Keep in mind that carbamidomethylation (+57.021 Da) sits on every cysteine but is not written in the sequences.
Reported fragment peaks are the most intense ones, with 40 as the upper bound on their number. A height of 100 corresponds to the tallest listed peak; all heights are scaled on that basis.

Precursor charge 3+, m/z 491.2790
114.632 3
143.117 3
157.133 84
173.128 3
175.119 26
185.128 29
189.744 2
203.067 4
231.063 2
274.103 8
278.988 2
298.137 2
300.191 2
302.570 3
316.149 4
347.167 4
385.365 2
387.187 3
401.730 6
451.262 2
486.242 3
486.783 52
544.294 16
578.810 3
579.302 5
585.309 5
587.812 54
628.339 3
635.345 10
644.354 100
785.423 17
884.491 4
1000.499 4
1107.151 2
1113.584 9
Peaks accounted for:
a2+ 157.13
y1+ 175.12
b2+ 185.13
internal SD 203.07
internal SDA 274.10
internal LSD-H2O 298.14
internal VSL 300.19
internal LSD 316.15
y3+ 347.17
internal LSDA 387.19
y7++ 401.73
y8++ 451.26
y4-NH3+ 486.24
y9++ 486.78
y10++ 544.29
y11-H2O++ 578.81
y11-NH3++ 579.30
y5-NH3+ 585.31
y11++ 587.81
y12-H2O++ 635.35
y12++ 644.35
y7-NH3+ 785.42
y8-NH3+ 884.49
Candidate: AILSDAVSLVRGDR (confidence 99%)
Modifications: none
Formula: C62H110N20O21
Precursor error: -0.2 ppm
Explained intensity: 92%
From protein: linoleate 8R-lipoxygenase (ASPBRDRAFT_127895, A0A1L9UH05)
Residues: 557-570
Protein's organism: Aspergillus brasiliensis
Precursor neutral mass: 1470.815 Da

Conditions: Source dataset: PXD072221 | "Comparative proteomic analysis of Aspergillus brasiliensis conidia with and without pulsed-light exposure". The material is from Aspergillus brasiliensis CBS 101740. Experimental condition: strain: CBS 101740; material: conidia; treatment: untreated control; dose: 0 J/cm2. The proteins underwent trypsin digestion. The mass spectrometer used for acquisition was Q Exactive HF.